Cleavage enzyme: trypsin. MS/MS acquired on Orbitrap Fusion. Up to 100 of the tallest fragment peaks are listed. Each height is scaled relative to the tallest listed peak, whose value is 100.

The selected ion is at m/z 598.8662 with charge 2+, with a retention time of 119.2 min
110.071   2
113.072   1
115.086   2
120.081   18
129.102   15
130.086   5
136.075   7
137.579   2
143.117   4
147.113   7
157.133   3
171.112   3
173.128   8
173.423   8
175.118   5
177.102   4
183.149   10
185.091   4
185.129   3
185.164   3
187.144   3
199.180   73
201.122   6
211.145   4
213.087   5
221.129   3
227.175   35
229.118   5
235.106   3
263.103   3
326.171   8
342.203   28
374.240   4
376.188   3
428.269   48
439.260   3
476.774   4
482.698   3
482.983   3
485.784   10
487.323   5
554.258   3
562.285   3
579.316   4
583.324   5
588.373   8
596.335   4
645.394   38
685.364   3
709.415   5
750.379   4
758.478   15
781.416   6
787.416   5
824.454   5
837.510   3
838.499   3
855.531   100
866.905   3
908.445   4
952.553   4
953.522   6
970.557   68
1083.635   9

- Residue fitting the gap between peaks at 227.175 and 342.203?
  Observed 115.028, residue mass 115.027, matched to aspartate (D).

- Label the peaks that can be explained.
  * 147.113 = y1 +K
* 374.240 = y3 +NL
* 487.323 = y4 +L
* 588.373 = y5 +T
* 645.394 = y6 +G
* 758.478 = y7 +L
* 855.531 = y8 +P
* 428.269 = y8(2+)
* 970.557 = y9 +D
* 485.784 = y9(2+)
* 1083.635 = y10 +L
* 227.175 = b2 +IL
* 342.203 = b3 +D
* 439.260 = b4 +P
* 129.102 = y1-18
* 130.086 = y1-17
* 838.499 = y8-17
* 952.553 = y9-18
* 953.522 = y9-17
* 476.774 = y9-18(2+)
* 199.180 = a2
* 143.117 = LG-28 internal
* 171.112 = LG internal
* 183.149 = PL-28 internal
* 185.091 = DP-28 internal
* 201.122 = LD-28 internal
* 211.145 = PL internal
* 213.087 = DP internal
* 229.118 = LD internal
* 326.171 = LDP internal

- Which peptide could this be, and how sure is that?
  ILDPLGTLNLK
Probability: 99%

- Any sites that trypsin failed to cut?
  It has none.

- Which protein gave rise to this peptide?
  Substrate-binding domain-containing protein (GPL26_01785, A0AA41FB28, Enterocloster citroniae), residues 352 to 362; it is shared, with other genes numbering 2.

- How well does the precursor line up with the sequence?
  The deviation from the calculated m/z of 598.8661 is +0.2 ppm.